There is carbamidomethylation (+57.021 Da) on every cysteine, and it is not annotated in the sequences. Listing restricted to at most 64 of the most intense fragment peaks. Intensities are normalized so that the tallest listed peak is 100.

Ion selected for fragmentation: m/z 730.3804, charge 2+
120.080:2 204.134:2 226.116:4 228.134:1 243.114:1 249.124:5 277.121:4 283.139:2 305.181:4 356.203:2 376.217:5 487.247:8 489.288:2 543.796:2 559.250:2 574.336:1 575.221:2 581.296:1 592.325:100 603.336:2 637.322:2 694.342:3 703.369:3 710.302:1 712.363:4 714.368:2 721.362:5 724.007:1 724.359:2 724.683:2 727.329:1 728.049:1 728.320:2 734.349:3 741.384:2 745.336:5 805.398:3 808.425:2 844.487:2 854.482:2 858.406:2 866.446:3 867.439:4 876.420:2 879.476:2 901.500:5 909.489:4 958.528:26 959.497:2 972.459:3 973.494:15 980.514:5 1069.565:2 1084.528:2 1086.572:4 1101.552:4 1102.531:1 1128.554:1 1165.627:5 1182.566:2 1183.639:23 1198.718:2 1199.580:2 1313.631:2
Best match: FEPQGGLQNIATGK
Confidence: very strong
Other candidates: none in contention
Monoisotopic mass: 1458.7467 Da; Precursor mass error: -0.3 ppm; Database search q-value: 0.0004; Precursor neutral mass: 1458.746 Da
Interpreted peaks:
120.080 2 immonium F
204.134 2 y(2)
226.116 4 int PQ
228.134 1 int NI
243.114 1 n/a
249.124 5 a(2)
277.121 4 b(2)
283.139 2 int PQG
305.181 4 y(3)
356.203 2 n/a
376.217 5 y(4)
487.247 8 n/a
489.288 2 n/a
543.796 2 y(11)(2+)
559.250 2 b(5)
574.336 1 n/a
575.221 2 n/a
581.296 1 n/a
592.325 100 y(12)(2+)
603.336 2 y(6)
637.322 2 n/a
694.342 3 n/a
703.369 3 n/a
710.302 1 n/a
712.363 4 n/a
714.368 2 y(7)-NH3
721.362 5 parent-H2O(2+)
724.007 1 n/a
724.359 2 n/a
724.683 2 n/a
727.329 1 n/a
728.049 1 n/a
728.320 2 n/a
734.349 3 n/a
741.384 2 n/a
745.336 5 n/a
805.398 3 n/a
808.425 2 n/a
844.487 2 y(8)
854.482 2 n/a
858.406 2 n/a
866.446 3 n/a
867.439 4 n/a
876.420 2 n/a
879.476 2 n/a
901.500 5 y(9)
909.489 4 n/a
958.528 26 y(10)
959.497 2 n/a
972.459 3 n/a
973.494 15 n/a
980.514 5 n/a
1069.565 2 y(11)-NH3
1084.528 2 b(10)
1086.572 4 y(11)
1101.552 4 n/a
1102.531 1 n/a
1128.554 1 n/a
1165.627 5 y(12)-H2O
1182.566 2 n/a
1183.639 23 y(12)
1198.718 2 n/a
1199.580 2 n/a
1313.631 2 b(13)

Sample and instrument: Protease for the digest: trypsin. Instrument: TripleTOF 5600.